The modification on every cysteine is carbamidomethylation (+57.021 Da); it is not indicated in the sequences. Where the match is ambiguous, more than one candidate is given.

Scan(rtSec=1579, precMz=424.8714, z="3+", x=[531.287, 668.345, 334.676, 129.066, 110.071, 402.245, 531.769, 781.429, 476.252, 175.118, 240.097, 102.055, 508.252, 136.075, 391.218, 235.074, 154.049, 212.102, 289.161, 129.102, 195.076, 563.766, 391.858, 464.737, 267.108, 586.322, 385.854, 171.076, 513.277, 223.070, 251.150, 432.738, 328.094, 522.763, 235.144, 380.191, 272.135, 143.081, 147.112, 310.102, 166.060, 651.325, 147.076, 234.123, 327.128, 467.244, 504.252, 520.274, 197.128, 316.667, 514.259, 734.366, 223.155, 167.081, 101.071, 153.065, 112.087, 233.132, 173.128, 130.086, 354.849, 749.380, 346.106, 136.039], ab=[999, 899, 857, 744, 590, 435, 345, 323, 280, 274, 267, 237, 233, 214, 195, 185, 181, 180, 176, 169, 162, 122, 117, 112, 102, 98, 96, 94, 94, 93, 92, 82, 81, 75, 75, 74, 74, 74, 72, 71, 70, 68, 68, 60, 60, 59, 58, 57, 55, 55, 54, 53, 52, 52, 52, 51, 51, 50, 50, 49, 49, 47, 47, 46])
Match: EQSM[+15.9949]IHELNR, 0.99
Modifications: oxidation on M4 | Theoretical neutral mass: 1271.5928 Da | Error: -0.4 ppm | Explained intensity: 64% | Bonds covered: 8 of 9 | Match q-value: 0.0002 | Protein match: SEC61A (MEDL_19466, A0A8S3R770)
Peak identities: 101.071 = immonium Q; 102.055 = a1; 110.071 = immonium H; 112.087 = immonium R-NH3; 175.118 = y1; 223.155 = int. IH-CO; 235.074 = int. SM[+15.9949]; 240.097 = b2-H2O; 251.150 = int. IH; 267.108 = int. HE; 272.135 = y2-NH3; 289.161 = y2; 327.128 = b3-H2O; 334.676 = y5++; 380.191 = int. IHE; 391.218 = y6++; 402.245 = y3; 432.738 = y7-CH4SO++; 464.737 = y7++; 476.252 = y8-CH4SO++; 508.252 = y8++; 513.277 = y4-H2O; 514.259 = y4-NH3; 531.287 = y4; 563.766 = y9-NH3++; 651.325 = y5-NH3; 668.345 = y5; 781.429 = y6

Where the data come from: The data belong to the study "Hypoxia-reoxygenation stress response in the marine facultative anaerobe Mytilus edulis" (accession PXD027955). The biological source of the sample is Mytilus edulis. The proteins were cleaved with trypsin. Mass spectrometer: Q Exactive.